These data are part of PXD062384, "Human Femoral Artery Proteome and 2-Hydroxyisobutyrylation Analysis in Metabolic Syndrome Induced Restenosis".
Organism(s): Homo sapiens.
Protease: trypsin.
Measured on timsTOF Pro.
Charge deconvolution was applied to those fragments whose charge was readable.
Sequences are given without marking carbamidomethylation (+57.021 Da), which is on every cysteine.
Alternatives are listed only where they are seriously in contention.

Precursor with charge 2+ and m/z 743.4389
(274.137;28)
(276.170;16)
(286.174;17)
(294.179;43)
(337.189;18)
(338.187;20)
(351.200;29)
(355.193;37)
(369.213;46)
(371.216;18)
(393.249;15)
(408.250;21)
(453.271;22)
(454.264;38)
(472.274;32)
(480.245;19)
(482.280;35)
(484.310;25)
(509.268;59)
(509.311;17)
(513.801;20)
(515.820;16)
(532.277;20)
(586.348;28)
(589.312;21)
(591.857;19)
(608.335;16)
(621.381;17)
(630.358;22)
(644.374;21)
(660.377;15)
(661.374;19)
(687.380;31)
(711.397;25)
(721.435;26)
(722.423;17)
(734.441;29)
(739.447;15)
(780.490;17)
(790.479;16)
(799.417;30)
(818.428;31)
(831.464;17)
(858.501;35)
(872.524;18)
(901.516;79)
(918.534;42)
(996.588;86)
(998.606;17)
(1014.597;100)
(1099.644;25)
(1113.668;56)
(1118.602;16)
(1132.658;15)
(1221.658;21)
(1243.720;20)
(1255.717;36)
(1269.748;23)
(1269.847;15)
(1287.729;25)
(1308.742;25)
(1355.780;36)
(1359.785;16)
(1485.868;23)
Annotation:
y2 +FK 294.179
y3 +V 393.249
y7 790.479
y8 +Q(-nh3) 901.516
y9 +L 1014.597
y10 +V 1113.668
y12 +SS 1287.729
y12++ 644.374
b3 +VVS 286.174
b5 +SV 472.274
y2-H2O 276.170
y6-NH3 660.377
y11-H2O++ 591.857
b4-H2O 355.193
b5-H2O 454.264
prec-H2O++ 734.441
prec 1485.868
internal-VSS 274.137
Proposed peptide: VVSSVLQ(-nh3)LGNIVFK
Confidence: uncertain
Runners-up: VVSSVLQLGN(-nh3)IVFK - outside chance
Observed mass: 1484.863 Da